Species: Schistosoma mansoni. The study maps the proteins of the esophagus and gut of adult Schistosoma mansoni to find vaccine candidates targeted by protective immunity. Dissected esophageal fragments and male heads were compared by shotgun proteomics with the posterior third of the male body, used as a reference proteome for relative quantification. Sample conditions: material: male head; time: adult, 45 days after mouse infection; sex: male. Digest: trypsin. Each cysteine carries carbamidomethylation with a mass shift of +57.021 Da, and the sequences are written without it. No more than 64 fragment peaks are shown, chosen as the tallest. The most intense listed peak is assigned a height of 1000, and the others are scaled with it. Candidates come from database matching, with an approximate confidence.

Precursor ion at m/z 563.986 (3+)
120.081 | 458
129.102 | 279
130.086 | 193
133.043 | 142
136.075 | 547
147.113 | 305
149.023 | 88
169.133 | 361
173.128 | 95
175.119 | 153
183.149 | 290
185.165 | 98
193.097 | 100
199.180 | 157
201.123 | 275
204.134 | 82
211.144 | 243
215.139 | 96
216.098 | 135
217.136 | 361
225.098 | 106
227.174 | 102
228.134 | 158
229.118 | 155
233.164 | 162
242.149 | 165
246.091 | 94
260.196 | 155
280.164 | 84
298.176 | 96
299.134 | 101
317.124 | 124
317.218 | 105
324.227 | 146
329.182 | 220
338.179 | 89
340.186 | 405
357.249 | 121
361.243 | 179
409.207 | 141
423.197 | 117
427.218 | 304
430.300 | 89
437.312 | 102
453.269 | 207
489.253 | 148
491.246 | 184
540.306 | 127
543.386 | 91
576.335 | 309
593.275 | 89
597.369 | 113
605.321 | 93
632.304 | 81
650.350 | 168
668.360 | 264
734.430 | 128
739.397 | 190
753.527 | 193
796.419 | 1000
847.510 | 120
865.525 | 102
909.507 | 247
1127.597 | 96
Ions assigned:
y1 +K 147.11
y2 +L 260.20
y3 +T 361.24
y5 +SQ 576.34
y6 +Y 739.40
y7 +G 796.42
y8 +I 909.51
b2 +LQ 242.15
b3 +S 329.18
b6 +PIE 668.36
y1-H2O 129.10
y1-NH3 130.09
b4-NH3 409.21
b6-H2O 650.35
int(SPI-H2O) 280.16
int(SPI) 298.18
int(PIE) 340.19
int(SPIE) 427.22
int(PIEI) 453.27
imm. Y 136.08
ID: LQSPIEIIGYSQTLK (0.99)
Modified residues: none; Formula: C77H128N18O24; Intensity explained: 46%; Cleavages seen: 10 of 14; Measured neutral mass: 1688.936 Da; Stretches of unproven order: L1-Q2, P4-E6, S11-Q12